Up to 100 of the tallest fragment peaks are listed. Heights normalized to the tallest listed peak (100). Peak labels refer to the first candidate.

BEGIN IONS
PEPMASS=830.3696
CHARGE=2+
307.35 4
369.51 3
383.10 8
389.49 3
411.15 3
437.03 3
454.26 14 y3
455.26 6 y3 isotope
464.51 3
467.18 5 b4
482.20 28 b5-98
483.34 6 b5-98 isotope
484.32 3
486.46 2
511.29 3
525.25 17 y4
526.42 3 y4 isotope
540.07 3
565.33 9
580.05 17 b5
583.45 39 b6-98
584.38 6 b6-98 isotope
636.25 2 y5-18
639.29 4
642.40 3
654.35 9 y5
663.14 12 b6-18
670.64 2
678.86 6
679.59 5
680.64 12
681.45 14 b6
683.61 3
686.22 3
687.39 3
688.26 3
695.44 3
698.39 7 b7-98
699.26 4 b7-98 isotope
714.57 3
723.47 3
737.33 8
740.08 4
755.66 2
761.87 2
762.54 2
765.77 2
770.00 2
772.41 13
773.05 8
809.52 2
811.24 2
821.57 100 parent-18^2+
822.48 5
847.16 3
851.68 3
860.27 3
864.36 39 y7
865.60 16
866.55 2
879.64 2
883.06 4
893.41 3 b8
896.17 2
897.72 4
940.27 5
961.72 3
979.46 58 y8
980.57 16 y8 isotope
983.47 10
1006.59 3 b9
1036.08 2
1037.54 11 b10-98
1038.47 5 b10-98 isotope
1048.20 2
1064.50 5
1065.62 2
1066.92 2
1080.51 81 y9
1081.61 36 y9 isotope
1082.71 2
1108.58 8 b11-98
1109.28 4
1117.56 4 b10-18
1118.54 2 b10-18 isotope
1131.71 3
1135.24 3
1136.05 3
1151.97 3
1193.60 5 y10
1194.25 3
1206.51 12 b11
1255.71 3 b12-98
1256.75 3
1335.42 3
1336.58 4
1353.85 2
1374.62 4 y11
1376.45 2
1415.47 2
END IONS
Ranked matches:
- ADVT[Phospho]LTDPLEAFC[Carbamidomethyl]K (confidence 99%)
Mods: phosphorylation on T4 and carbamidomethylation on C13
Formula: C69H111N16O27PS
Precursor mass error: -1.0 ppm
Intensity explained: 69%
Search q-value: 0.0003
Observed mass: 1658.725 Da

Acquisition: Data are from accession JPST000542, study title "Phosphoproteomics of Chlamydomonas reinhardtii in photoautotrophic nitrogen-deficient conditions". Experimental condition: organism: Chlamydomonas reinhardtii; material: cells; genotype: tar1-1 mutant; medium: photoautotrophic, nitrogen-deficient, air with 5% CO2. Protein digestion was performed with trypsin. Recorded on LTQ Orbitrap. MS2 resolution: low (0.5 m/z tolerance).